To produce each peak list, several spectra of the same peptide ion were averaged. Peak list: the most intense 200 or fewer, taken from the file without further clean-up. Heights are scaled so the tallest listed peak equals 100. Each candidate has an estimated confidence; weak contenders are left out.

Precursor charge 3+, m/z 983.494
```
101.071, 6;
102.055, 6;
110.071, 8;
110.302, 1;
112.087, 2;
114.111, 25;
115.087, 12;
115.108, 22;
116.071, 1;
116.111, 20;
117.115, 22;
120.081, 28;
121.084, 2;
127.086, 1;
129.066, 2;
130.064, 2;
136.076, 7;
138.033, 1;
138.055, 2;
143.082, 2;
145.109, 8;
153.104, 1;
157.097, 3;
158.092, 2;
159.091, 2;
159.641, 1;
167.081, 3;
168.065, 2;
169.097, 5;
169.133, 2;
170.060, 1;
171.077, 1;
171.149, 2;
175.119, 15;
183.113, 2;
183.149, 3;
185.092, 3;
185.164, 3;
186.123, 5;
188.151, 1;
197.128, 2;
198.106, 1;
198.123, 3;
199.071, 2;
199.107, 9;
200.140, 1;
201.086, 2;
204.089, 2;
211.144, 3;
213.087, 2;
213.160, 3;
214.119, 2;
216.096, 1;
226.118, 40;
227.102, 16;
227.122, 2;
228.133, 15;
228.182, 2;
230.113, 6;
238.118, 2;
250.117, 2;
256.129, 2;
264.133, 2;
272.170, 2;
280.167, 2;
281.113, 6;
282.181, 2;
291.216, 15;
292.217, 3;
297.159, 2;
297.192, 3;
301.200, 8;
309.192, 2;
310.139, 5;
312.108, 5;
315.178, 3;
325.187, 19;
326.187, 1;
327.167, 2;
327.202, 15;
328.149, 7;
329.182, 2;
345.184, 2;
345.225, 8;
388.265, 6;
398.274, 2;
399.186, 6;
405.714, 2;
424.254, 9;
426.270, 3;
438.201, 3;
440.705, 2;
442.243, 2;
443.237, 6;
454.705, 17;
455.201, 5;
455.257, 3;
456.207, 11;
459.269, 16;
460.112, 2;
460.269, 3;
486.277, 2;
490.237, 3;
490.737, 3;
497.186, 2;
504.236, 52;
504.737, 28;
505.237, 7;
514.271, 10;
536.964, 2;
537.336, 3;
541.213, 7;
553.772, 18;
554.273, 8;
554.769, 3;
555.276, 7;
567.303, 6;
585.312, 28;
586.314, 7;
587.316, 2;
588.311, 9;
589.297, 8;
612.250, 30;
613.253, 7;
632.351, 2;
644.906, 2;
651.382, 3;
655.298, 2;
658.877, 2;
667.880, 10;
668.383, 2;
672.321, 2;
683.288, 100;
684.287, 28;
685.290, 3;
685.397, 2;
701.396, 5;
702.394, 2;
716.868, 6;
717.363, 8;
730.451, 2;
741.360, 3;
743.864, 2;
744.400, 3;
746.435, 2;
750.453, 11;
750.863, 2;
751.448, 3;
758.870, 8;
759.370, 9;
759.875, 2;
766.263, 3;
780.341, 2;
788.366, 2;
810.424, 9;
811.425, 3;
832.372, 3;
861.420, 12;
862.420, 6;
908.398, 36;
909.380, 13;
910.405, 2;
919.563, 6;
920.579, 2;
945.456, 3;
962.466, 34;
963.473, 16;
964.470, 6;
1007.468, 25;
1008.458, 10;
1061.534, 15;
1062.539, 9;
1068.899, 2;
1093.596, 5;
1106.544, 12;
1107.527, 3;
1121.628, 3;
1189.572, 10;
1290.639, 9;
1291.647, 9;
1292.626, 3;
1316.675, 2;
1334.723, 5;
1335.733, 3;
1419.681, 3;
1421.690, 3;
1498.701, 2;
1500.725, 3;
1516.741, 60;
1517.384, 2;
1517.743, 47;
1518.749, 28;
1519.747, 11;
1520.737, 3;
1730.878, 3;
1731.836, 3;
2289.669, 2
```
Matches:
  [+144.1021]-S[+79.9663]TQAAPQVVLNVPETQVTC[+57.0215]LENGLR	fair
  [+144.1021]-ST[+79.9663]QAAPQVVLNVPETQVTC[+57.0215]LENGLR	speculative
These differ only in where the modification sits.
Protein match: Mitochondrial-processing peptidase subunit beta (Pmpcb, Q9CXT8)
Labelled peaks, taking the likeliest candidate: 101.071: imm. Q, 102.055: imm. E, 112.087: imm. R-17, 114.111: reporter ion, 115.087: internal AA-28, 115.108: reporter ion, 116.111: reporter ion, 117.115: reporter ion, 143.082: internal AA, 145.109: tag ion, 158.092: y1-17, 169.097: internal AP, 169.133: internal VP-28, 175.119: y1, 185.164: internal VL-28, 186.123: internal NV-28, 197.128: internal VP, 198.123: internal PQ-28, 199.107: internal PE-28, 200.140: internal QV-28, 213.160: internal VL, 214.119: internal NV, 226.118: internal PQ, 227.102: internal PE, 227.122: internal PQ isotope, 228.133: internal QV, 230.113: internal TQ, 297.159: internal APQ, 310.139: internal PET-18, 312.108: b1, 315.178: b2-98, 325.187: internal PQV, 326.187: internal PQV isotope, 327.202: internal QVV, 328.149: internal PET, 329.182: internal TQV, 345.225: y3, 424.254: internal PQVV, 426.270: internal VVLN, 442.243: y4-17, 443.237: b3-98, 456.207: internal PETQ, 459.269: y4, 460.269: y4 isotope, 514.271: b4-98, 537.336: internal PQVVL, 541.213: b3, 555.276: internal PETQV, 585.312: b5-98, 586.314: b5-98 isotope, 587.316: b5-98 2nd isotope, 588.311: y5, 612.250: b4, 613.253: b4 isotope, 651.382: internal PQVVLN, 655.298: a5, 683.288: b5, 684.287: b5 isotope, 685.290: b5 2nd isotope, 701.396: y6, 702.394: y6 isotope, 758.870: y13(2+), 759.370: y13(2+) isotope, 759.875: y13(2+) 2nd isotope, 780.341: b6, 810.424: b7-98, 811.425: b7-98 isotope, 861.420: y7, 862.420: y7 isotope, 908.398: b7, 945.456: y8-17, 962.466: y8, 963.473: y8 isotope, 964.470: y8 2nd isotope, 1007.468: b8, 1008.458: b8 isotope, 1061.534: y9, 1062.539: y9 isotope, 1106.544: b9, 1121.628: b10-98, 1189.572: y10, 1290.639: y11, 1291.647: y11 isotope, 1334.723: b12-98, 1335.733: b12-98 isotope, 1419.681: y12, 1498.701: y13-18, 1516.741: y13, 1517.743: y13 isotope, 1518.749: y13 2nd isotope, 1519.747: y13 3rd isotope

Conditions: Sample organism: Mus musculus. Fragment ions were generated by HCD.